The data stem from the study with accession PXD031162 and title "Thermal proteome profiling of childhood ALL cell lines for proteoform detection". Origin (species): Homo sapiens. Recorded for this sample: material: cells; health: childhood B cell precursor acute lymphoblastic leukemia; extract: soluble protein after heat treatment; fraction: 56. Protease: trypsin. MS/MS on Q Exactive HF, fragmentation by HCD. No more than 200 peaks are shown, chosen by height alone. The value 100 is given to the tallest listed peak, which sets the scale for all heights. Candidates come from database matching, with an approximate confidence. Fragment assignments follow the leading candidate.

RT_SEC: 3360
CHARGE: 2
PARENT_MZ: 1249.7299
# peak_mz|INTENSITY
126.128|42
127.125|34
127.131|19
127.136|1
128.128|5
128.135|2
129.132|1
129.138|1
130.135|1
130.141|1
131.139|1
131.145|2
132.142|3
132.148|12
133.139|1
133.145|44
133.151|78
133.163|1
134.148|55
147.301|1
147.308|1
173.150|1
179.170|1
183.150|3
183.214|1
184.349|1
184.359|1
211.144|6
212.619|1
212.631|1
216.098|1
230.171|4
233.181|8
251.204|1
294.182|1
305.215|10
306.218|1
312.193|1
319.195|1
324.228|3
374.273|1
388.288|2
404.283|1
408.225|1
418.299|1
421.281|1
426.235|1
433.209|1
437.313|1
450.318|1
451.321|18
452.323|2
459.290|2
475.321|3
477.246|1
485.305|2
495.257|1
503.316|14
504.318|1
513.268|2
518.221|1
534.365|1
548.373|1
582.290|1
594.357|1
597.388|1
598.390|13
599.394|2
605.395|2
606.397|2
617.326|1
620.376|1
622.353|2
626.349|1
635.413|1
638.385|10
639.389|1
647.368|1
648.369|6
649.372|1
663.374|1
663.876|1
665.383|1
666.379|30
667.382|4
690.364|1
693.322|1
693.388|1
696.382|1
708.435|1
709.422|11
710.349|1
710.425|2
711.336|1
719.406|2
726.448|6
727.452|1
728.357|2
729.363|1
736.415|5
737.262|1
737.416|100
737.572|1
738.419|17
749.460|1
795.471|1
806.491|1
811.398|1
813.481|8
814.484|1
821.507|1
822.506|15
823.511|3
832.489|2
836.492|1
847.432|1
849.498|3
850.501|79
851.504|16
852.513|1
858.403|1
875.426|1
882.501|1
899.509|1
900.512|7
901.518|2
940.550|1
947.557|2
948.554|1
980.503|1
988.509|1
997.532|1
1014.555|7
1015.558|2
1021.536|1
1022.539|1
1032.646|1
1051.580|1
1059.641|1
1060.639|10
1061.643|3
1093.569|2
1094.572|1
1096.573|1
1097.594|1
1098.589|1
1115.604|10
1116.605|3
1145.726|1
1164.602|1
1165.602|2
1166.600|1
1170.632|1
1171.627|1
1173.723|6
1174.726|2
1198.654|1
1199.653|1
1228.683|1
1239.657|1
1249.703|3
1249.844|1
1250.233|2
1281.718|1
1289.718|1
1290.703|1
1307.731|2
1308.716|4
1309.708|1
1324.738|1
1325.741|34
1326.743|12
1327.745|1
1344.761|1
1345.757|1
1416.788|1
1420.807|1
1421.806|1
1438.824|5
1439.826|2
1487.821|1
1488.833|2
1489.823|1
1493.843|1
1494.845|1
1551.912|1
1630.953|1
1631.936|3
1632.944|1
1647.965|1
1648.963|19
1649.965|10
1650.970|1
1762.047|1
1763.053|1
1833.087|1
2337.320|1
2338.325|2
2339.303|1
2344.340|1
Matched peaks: y1+ = 451.321; y2+ = 598.390; y3+ = 726.448; y4+ = 813.481; y5+ = 900.512; y6+ = 1014.555; y7+ = 1115.604; y8+ = 1228.683; y9+ = 1325.741; y9++ = 663.374; y10+ = 1438.824; y11+ = 1551.912; y12+ = 1648.963; y13+ = 1762.047; y14+ = 1833.087; b2+ = 503.316; b3+ = 666.379; b4+ = 737.416; b5+ = 850.501; b6+ = 947.557; b7+ = 1060.639; b8+ = 1173.723; y3-H2O+ = 708.435; y3-NH3+ = 709.422; y4-H2O+ = 795.471; y5-H2O+ = 882.501; y6-NH3+ = 997.532; y7-H2O+ = 1097.594; y9-H2O+ = 1307.731; y9-NH3+ = 1308.716; y10-H2O+ = 1420.807; y10-NH3+ = 1421.806; y12-H2O+ = 1630.953; y12-NH3+ = 1631.936; b2-H2O+ = 485.305; b3-H2O+ = 648.369; b4-H2O+ = 719.406; b5-H2O+ = 832.489; a1+ = 374.273; a2+ = 475.321; a3+ = 638.385; a5+ = 822.506; a7+ = 1032.646; a8+ = 1145.726; internal IP-CO = 183.150; internal IP = 211.144; internal TN = 216.098; internal PIT-H2O = 294.182; internal PIT = 312.193; internal IPI = 324.228; internal PIIP = 421.281; internal PITN = 426.235; internal IPII = 437.313; internal PITNS = 513.268; internal PIIPI = 534.365; internal PIIPIT = 635.413; tag ion = 305.215; tag reporter = 126.128; tag reporter = 127.125; tag reporter = 127.131; tag reporter = 127.136; tag reporter = 128.128; tag reporter = 128.135; tag reporter = 129.132; tag reporter = 129.138; tag reporter = 130.135; tag reporter = 130.141; tag reporter = 131.139; tag reporter = 131.145; tag reporter = 132.142; tag reporter = 132.148; tag reporter = 133.139; tag reporter = 133.145; tag reporter = 133.151; tag reporter = 134.148; tag ion 13C = 306.218; y1+ 13C = 452.323; b2+ 13C = 504.318; y2+ 13C = 599.394; a3+ 13C = 639.389; b3-H2O+ 13C = 649.372; y9++ 13C = 663.876; b3+ 13C = 667.382; y3-NH3+ 13C = 710.425; y3+ 13C = 727.452; b4+ 13C = 738.419; y4+ 13C = 814.484; a5+ 13C = 823.511; b5+ 13C = 851.504; b5+ 13C2 = 852.513; y5+ 13C = 901.518; b6+ 13C = 948.554; y6+ 13C = 1015.558; b7+ 13C = 1061.643; y7-H2O+ 13C = 1098.589; y7+ 13C = 1116.605; b8+ 13C = 1174.726; y9-NH3+ 13C = 1309.708; y9+ 13C = 1326.743; y9+ 13C2 = 1327.745; y10+ 13C = 1439.826; y12-NH3+ 13C = 1632.944; y12+ 13C = 1649.965; y12+ 13C2 = 1650.970; y13+ 13C = 1763.053
Peptide call: (+304.21)-PTYAIPIIPITNSSQFK(+304.21)
P(correct): 0.99
Modifications: a TMTpro tag on the N-terminus and a TMTpro tag on K17
Chemical formula: C105[13C]14H190N22[15N]4O31
Monoisotopic mass: 2497.4441 Da
Precursor error: +0.4 ppm
Explained intensity: 90%
Bonds covered: 15 of 16
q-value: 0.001
From protein: Enhancer of polycomb homolog 1 (EPC1, Q9H2F5)
Species: Homo sapiens
Residues the ladder does not order: P1-T2